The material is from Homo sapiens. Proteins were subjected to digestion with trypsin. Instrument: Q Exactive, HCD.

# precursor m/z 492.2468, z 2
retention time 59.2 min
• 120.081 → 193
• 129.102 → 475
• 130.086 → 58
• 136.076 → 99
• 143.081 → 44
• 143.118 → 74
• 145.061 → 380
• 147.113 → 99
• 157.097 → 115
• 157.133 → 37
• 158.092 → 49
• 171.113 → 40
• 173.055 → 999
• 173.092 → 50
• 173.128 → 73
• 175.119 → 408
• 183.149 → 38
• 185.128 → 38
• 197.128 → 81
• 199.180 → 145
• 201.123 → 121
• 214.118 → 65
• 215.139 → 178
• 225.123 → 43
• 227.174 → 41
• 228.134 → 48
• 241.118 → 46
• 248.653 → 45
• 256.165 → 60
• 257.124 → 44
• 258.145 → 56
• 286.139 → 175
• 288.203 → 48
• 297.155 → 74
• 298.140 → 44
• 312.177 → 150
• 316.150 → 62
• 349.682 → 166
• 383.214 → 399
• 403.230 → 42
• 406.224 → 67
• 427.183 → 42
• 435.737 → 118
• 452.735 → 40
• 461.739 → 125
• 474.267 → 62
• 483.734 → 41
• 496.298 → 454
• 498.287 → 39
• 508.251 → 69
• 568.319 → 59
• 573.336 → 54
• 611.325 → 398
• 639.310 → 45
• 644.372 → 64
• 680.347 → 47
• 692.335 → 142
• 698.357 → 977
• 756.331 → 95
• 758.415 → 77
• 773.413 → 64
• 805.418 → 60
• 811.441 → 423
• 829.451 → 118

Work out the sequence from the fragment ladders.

The precursor at m/z 492.2468 with charge 2+ has a neutral mass of 982.479 Da.

y-ion ladder, read starting at the C-terminus, from H2O plus a proton (19.018):
y1 175.119: +156.101 = R
y2 312.177: +137.058 = H
y3 383.214: +71.037 = A
y4 496.298: +113.084 = L/I
y5 611.325: +115.027 = D
y6 698.357: +87.032 = S
y7 811.441: +113.084 = L/I
From the last y ion to the intact peptide (MH+): 172.05 = a gap that could be D + G

b series, N-terminal residue first, counted from a proton (1.007):
b? 173.055: +172.048 = a gap that could be D + G
b? 286.139: +113.084 = L/I

That gives <172.048>LSDLAHR; these steps do not settle the rest. L is written for L/I.

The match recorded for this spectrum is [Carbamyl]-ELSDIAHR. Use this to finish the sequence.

172.048 Da is [Carbamyl]-E, whose residues add up to 172.048.
Whole peptide: calculated 982.483 Da, measured 982.479.

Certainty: high
Fragment annotation: 145.061: a1, 157.133: internal-IA-CO, 158.092: y1-NH3, 173.055: b1, 173.128: internal-LS-CO, 175.119: y1, 185.128: internal-IA, 201.123: internal-LS, 248.653: y4^2, 258.145: a2, 286.139: b2, 298.140: internal-LSD-H2O, 312.177: y2, 316.150: internal-LSD, 349.682: y6^2, 383.214: y3, 406.224: y7^2, 483.734: precursor-NH3^2, 496.298: y4, 611.325: y5, 680.347: y6-H2O, 698.357: y6, 811.441: y7